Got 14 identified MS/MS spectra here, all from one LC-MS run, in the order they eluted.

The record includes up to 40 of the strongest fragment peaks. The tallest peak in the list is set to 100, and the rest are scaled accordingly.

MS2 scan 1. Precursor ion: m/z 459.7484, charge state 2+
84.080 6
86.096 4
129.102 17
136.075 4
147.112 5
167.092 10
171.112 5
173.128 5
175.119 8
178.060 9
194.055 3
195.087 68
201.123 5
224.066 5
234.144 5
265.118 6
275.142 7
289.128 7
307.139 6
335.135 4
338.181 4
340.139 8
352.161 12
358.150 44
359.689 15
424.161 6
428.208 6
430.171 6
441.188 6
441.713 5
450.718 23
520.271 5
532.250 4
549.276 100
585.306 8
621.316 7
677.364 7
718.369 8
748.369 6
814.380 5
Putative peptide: ISPTSANTK
Probability correct: 0.90
Close rivals: none in contention
Mass error: +0.5 ppm; Bond coverage: 4 of 8; Stretches of unproven order: I1-S2, S5-T8
Peak labels: 84.080: immonium K-NH3, 86.096: immonium L/I, 129.102: y(1)-H2O, 147.112: y(1), 173.128: a(2), 201.123: b(2), 359.689: y(7)++, 520.271: y(5), 621.316: y(6), 718.369: y(7)

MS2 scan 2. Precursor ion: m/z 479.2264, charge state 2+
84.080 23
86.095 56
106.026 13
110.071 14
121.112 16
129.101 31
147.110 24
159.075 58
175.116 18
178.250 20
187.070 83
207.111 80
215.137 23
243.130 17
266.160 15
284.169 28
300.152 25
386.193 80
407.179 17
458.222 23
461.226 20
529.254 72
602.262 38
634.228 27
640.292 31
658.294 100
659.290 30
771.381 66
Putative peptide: DALEAC[+71.0371]HK
Probability correct: 0.90
Close rivals: none in contention
Peak labels: 84.080: immonium K-NH3, 86.095: immonium L/I, 110.071: immonium H, 129.101: y(1)-H2O, 147.110: y(1), 159.075: a(2), 187.070: b(2), 266.160: y(2)-H2O, 284.169: y(2), 300.152: b(3), 386.193: y(6)++, 458.222: y(3), 529.254: y(4), 640.292: y(5)-H2O, 658.294: y(5), 771.381: y(6)

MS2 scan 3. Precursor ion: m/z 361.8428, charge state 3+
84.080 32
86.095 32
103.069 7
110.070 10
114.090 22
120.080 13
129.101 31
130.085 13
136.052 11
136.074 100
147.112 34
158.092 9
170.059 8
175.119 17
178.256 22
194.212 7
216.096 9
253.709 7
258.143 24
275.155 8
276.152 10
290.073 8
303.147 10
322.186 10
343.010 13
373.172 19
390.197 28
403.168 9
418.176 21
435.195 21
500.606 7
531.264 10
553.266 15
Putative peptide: KC[+71.0371]DIYNEK
Probability correct: 0.90
Close rivals: none in contention
Peak labels: 84.080: immonium K-NH3, 86.095: immonium L/I, 129.101: y(1)-H2O, 130.085: y(1)-NH3, 136.074: immonium Y, 147.112: y(1), 258.143: y(2)-H2O, 275.155: a(2), 276.152: y(2), 303.147: b(2), 373.172: y(3)-NH3, 390.197: y(3), 418.176: b(3), 531.264: b(4), 553.266: y(4)

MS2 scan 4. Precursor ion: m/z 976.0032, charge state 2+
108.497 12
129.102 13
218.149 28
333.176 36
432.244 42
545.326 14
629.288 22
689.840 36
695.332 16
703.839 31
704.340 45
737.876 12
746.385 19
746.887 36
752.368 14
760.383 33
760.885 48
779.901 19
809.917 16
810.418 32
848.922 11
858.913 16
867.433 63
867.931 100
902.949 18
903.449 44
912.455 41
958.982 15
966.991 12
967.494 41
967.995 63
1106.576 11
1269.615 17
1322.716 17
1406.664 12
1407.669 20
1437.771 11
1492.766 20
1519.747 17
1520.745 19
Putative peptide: KQEQDQIRNEHIVDAK
Probability correct: 0.99
Close rivals: none in contention
Mass error: -0.0 ppm; Bond coverage: 7 of 15; Stretches of unproven order: K1-D5, Q6-E10
Peak labels: 129.102: y(1)-H2O, 218.149: y(2), 333.176: y(3), 432.244: y(4), 545.326: y(5), 629.288: b(5), 695.332: b(11)-NH3++, 703.839: b(11)++, 704.340: b(11)++ isotope, 760.383: b(12)++, 760.885: b(12)++ isotope, 809.917: b(13)++, 858.913: b(14)-NH3++, 867.433: b(14)++, 867.931: b(14)++ isotope, 902.949: b(15)++, 903.449: y(15)-NH3++, 966.991: p-H2O++, 967.494: p-NH3++, 967.995: p-NH3++ isotope, 1269.615: b(10), 1322.716: y(11), 1406.664: b(11), 1407.669: b(11) isotope, 1519.747: b(12), 1520.745: b(12) isotope

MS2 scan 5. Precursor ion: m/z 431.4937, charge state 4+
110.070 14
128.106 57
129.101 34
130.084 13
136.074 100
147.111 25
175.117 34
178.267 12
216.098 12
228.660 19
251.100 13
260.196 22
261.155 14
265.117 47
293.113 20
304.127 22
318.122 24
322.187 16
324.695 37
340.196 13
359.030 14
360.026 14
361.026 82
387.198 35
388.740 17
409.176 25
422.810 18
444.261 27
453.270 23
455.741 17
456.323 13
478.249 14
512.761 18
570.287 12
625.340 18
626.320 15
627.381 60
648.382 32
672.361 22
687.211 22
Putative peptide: YESQHKPLLGGGPVIK
Probability correct: 0.90
Close rivals: none in contention
Mass error: -0.4 ppm; Bond coverage: 5 of 15; Stretches of unproven order: Y1-E2, S3-L9, P13-V14
Peak labels: 110.070: immonium H, 129.101: y(1)-H2O, 130.084: y(1)-NH3, 136.074: immonium Y, 147.111: y(1), 228.660: y(4)++, 260.196: y(2), 265.117: a(2), 293.113: b(2), 456.323: y(4), 627.381: y(7)

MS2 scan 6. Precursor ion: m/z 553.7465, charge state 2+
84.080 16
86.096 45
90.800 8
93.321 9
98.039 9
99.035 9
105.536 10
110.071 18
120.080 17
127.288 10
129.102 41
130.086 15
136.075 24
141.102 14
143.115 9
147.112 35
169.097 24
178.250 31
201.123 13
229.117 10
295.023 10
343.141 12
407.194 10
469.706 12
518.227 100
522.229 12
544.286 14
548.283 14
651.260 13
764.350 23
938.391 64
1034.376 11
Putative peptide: APC[+71.0371]LEDMEK
Probability correct: 0.90
Close rivals: none in contention
Peak labels: 84.080: immonium K-NH3, 86.096: immonium L/I, 129.102: y(1)-H2O, 130.086: y(1)-NH3, 141.102: a(2), 147.112: y(1), 169.097: b(2), 343.141: b(3), 407.194: y(3), 469.706: y(7)++, 518.227: y(8)++, 522.229: y(4), 651.260: y(5), 764.350: y(6), 938.391: y(7)

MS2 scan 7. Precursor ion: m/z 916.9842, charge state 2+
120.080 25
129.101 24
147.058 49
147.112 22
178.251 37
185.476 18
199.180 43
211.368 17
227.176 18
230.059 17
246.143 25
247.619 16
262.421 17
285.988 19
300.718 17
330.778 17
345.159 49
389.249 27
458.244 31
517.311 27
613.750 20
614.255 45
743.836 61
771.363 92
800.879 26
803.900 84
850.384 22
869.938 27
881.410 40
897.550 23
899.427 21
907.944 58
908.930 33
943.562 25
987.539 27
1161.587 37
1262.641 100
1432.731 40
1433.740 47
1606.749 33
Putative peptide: LIC[+71.0371]GITC[+71.0371]DELLQNKK
Probability correct: 0.90
Close rivals: none in contention
Peak labels: 129.101: y(1)-H2O, 147.112: y(1), 199.180: a(2), 227.176: b(2), 345.159: internal IC[+71.0371]G, 389.249: y(3), 458.244: b(4), 517.311: y(4), 803.900: y(13)++, 987.539: y(8), 1161.587: y(9), 1262.641: y(10), 1432.731: y(12), 1433.740: y(12) isotope

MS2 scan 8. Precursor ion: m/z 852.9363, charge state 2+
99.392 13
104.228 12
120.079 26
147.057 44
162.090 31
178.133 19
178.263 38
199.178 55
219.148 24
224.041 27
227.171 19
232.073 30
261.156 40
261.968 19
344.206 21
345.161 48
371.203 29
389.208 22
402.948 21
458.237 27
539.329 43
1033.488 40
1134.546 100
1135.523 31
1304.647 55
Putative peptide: LIC[+71.0371]GITC[+71.0371]DELLQNK
Probability correct: 0.90
Close rivals: none in contention
Peak labels: 199.178: a(2), 227.171: b(2), 232.073: internal C[+71.0371]G, 261.156: y(2), 371.203: y(3)-H2O, 389.208: y(3), 458.237: b(4), 1033.488: y(8), 1134.546: y(9), 1304.647: y(11)

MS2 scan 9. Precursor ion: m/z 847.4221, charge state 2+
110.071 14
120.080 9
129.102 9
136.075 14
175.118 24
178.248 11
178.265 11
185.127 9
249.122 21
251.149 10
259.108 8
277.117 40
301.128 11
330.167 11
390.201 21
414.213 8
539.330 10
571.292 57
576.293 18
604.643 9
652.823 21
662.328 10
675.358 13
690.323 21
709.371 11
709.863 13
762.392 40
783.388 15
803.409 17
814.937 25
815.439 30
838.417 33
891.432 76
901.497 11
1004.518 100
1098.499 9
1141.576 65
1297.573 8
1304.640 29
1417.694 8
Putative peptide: EFLYHLESVC[+71.0371]NIR
Probability correct: 0.90
Close rivals: none in contention
Peak labels: 110.071: immonium H, 120.080: immonium F, 136.075: immonium Y, 175.118: y(1), 249.122: a(2), 251.149: internal HL, 259.108: b(2)-H2O, 277.117: b(2), 301.128: internal YH, 330.167: internal LES, 390.201: b(3), 414.213: internal LYH, 571.292: y(9)++, 576.293: y(4), 652.823: y(10)++, 662.328: a(5), 675.358: y(5), 690.323: b(5), 709.371: y(11)++, 762.392: y(6), 803.409: b(6), 838.417: p-H2O++, 891.432: y(7), 1004.518: y(8), 1141.576: y(9), 1304.640: y(10)

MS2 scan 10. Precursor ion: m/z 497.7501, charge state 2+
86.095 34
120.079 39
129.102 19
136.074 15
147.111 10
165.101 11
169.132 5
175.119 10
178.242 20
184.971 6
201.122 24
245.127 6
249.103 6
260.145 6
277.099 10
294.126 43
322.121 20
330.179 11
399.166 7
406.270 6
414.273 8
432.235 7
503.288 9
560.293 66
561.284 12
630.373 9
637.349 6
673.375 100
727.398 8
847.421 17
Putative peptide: FC[+71.0371]LGAAWR
Probability correct: 0.90
Close rivals: none in contention
Peak labels: 86.095: immonium L/I, 120.079: immonium F, 175.119: y(1), 294.126: a(2), 322.121: b(2), 432.235: y(3), 560.293: y(5), 673.375: y(6), 847.421: y(7)

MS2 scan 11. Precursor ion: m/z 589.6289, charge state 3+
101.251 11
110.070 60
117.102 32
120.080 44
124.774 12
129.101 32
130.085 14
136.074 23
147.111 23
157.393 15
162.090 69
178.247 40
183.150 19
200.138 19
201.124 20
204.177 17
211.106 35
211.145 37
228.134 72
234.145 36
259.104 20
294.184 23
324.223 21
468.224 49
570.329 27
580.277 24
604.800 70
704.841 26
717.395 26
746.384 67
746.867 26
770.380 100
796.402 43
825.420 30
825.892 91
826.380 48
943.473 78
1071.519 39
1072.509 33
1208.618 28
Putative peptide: VQMSIHQFTNIC[+71.0371]FK
Probability correct: 0.90
Close rivals: none in contention
Peak labels: 110.070: immonium H, 120.080: immonium F, 129.101: y(1)-H2O, 130.085: y(1)-NH3, 147.111: y(1), 200.138: a(2), 201.124: internal SI, 211.106: b(2)-NH3, 228.134: b(2), 294.184: y(2), 468.224: y(3), 604.800: y(9)++, 770.380: y(12)++, 796.402: y(6), 825.892: y(13)-NH3++, 943.473: y(7), 1071.519: y(8), 1072.509: b(9)

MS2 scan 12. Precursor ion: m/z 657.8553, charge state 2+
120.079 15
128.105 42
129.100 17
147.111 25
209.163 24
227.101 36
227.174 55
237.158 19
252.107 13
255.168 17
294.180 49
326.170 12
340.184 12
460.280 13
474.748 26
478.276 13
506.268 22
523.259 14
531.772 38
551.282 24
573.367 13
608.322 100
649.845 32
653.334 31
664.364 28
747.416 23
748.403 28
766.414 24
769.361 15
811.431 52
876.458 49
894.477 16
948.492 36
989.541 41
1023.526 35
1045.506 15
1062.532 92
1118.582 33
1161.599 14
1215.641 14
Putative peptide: VPEIEC[+71.0371]LVVSR
Probability correct: 0.90
Close rivals: none in contention
Peak labels: 326.170: b(3), 340.184: internal PEI, 551.282: y(9)-NH3++, 573.367: y(5), 608.322: y(10)++, 747.416: y(6), 876.458: y(7), 989.541: y(8), 1118.582: y(9), 1215.641: y(10)

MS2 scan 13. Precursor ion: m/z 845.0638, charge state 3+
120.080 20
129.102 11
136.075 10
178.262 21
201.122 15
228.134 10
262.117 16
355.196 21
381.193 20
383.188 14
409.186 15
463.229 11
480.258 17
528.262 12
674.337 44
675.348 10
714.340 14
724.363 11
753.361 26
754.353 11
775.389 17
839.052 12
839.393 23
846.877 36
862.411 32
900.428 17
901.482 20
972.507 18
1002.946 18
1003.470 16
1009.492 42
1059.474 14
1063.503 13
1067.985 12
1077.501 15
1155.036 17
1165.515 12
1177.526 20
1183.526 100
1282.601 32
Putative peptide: QTGLEALDYDIHNYFPQHSER
Probability correct: 0.90
Close rivals: none in contention
Mass error: +1.0 ppm; Bond coverage: 7 of 20; Stretches of unproven order: Q1-E5, A6-D10, I11-H12, P16-Q17, H18-R21
Peak labels: 120.080: immonium F, 136.075: immonium Y, 383.188: b(4)-NH3, 528.262: y(4), 714.340: y(11)++, 753.361: y(6), 839.052: p-H2O+++, 839.393: p-NH3+++, 900.428: y(7), 1002.946: y(16)++, 1003.470: b(17)++, 1063.503: y(8), 1177.526: y(9)

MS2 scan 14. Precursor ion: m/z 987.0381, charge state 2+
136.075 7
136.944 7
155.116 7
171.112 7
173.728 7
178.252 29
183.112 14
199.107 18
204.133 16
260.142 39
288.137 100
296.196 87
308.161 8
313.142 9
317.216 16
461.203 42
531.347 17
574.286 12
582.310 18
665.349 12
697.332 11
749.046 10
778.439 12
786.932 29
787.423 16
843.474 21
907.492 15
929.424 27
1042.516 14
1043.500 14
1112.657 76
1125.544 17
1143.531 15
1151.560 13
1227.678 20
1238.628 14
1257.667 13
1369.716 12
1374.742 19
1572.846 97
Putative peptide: IC[+71.0371]LPTFDPEELITLIGK
Probability correct: 0.90
Close rivals: none in contention
Peak labels: 171.112: internal IG, 199.107: internal PT, 204.133: y(2), 260.142: a(2), 288.137: b(2), 317.216: y(3), 461.203: internal PTFD, 531.347: y(5), 582.310: internal PEELI, 786.932: y(14)++, 843.474: y(15)++, 1112.657: y(10), 1227.678: y(11), 1374.742: y(12), 1572.846: y(14)

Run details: Experimental condition: organism: Saccharomyces cerevisiae. Proteins were cut into peptides with trypsin. Ion dissociation was performed by HCD.